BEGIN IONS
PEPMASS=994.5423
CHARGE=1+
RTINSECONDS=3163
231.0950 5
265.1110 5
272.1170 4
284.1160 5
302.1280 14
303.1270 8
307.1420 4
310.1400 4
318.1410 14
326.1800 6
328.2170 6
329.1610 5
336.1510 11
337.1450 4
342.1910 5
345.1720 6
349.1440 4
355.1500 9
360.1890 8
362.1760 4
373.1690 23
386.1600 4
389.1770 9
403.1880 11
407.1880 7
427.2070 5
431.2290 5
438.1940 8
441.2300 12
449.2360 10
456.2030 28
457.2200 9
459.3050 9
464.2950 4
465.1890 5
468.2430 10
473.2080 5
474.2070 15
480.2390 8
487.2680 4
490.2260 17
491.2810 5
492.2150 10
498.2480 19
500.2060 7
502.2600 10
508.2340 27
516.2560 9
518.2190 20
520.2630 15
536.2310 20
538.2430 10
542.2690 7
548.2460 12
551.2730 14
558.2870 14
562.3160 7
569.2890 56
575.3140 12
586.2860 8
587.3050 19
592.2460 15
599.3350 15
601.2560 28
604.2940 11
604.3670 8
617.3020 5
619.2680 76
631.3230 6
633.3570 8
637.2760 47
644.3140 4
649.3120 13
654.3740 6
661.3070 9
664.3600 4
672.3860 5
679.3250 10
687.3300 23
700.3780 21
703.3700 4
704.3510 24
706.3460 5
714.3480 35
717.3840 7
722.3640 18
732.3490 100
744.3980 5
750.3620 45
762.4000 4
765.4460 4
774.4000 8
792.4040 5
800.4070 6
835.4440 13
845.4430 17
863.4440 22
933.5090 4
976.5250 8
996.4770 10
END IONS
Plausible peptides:
* TEAAYTLLL 99%
Mods: none
Calculated mass: 993.5383 Da
Precursor mass error: -3.3 ppm
Intensity explained: 41%
Precursor neutral mass: 993.535 Da
Peaks accounted for:
ion	m/z
b2+	231.0950
int(EAA)	272.1170
b3+	302.1280
int(AYT-H2O)	318.1410
int(TLL)	328.2170
int(AYT)	336.1510
a4+	345.1720
b4+	373.1690
int(AAYT)	407.1880
int(AYTL)	449.2360
int(YTLL)	491.2810
a5+	508.2340
b5-H2O+	518.2190
b5+	536.2310
y5-H2O+	604.3670
b6-H2O+	619.2680
b6+	637.2760
a7+	722.3640
b7-H2O+	732.3490
b7+	750.3620
a8+	835.4440
b8-H2O+	845.4430
b8+	863.4440
prec-H2O+	976.5250

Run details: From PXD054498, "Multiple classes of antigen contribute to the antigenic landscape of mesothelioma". organism=Homo sapiens. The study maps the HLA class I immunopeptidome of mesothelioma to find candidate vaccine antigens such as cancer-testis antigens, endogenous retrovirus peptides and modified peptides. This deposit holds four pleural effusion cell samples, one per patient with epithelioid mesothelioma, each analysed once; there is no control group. The sample: material: pleural effusion cells; clinical group: epithelioid malignant pleural mesothelioma; extract: HLA class I peptides (W6/32 immunoprecipitation). Take into account that no protease digestion was applied to these peptides. Mass spectrometer: Bruker Daltonics timsTOF series.